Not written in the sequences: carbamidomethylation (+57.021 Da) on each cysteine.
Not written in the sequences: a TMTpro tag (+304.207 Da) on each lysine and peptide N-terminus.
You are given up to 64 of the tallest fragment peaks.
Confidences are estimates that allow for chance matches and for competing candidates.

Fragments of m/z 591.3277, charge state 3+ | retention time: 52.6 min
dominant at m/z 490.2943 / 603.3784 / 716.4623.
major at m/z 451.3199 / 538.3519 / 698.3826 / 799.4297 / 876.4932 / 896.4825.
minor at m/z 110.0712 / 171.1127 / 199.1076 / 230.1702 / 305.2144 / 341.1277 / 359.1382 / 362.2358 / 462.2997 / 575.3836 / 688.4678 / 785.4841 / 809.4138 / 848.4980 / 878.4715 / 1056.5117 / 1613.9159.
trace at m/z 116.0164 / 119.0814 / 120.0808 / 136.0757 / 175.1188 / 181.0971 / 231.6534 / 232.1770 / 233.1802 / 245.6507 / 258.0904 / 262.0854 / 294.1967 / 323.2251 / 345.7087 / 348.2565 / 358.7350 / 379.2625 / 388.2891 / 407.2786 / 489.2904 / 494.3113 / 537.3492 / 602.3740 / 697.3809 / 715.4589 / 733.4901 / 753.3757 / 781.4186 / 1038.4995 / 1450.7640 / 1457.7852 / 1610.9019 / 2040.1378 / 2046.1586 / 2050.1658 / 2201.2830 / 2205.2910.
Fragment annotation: y1 = 451.3199 | y2 = 538.3519 | y3 = 698.3826 | y4 = 799.4297 | y5 = 896.4825 | y6 = 1056.5117 | b1 = 362.2358 | b2 = 490.2943 | b3 = 603.3784 | b4 = 716.4623 | b5 = 876.4932 | y4-H2O = 781.4186 | y5-H2O = 878.4715 | y6-H2O = 1038.4995 | a2 = 462.2997 | a3 = 575.3836 | a4 = 688.4678 | a5 = 848.4980 | int(PT-CO) = 171.1127 | int(PT-H2O) = 181.0971 | int(PT) = 199.1076 | int(CP) = 258.0904 | int(TC) = 262.0854 | int(CPT-H2O) = 341.1277 | int(CPT) = 359.1382 | intact tag = 305.2144
Best hit: GQLLCPTCSK
Conf.: 99%
Other contenders: n/a
Elemental formula: C63[13C]14H132N16[15N]4O22S2
Monoisotopic mass: 1770.9618 Da
Matched intensity: 81%
Backbone bonds with an ion: 9 of 9
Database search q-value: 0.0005
Protein's organism: Rattus norvegicus
Measured neutral mass: 1770.961 Da
Residues the ladder does not order: none

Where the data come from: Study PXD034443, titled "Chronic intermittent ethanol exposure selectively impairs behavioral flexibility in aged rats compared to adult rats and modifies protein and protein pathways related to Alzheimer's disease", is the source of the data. Source species: Rattus norvegicus. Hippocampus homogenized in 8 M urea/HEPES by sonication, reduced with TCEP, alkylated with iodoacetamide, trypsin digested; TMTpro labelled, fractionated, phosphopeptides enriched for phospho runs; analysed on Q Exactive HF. Recorded for this sample: material: hippocampus; time: aged (70 weeks old at start); tmt mix: ethanol gavage and water gavage rats; fraction: 13. The enzyme used for digestion was trypsin. MS instrument: Q Exactive HF.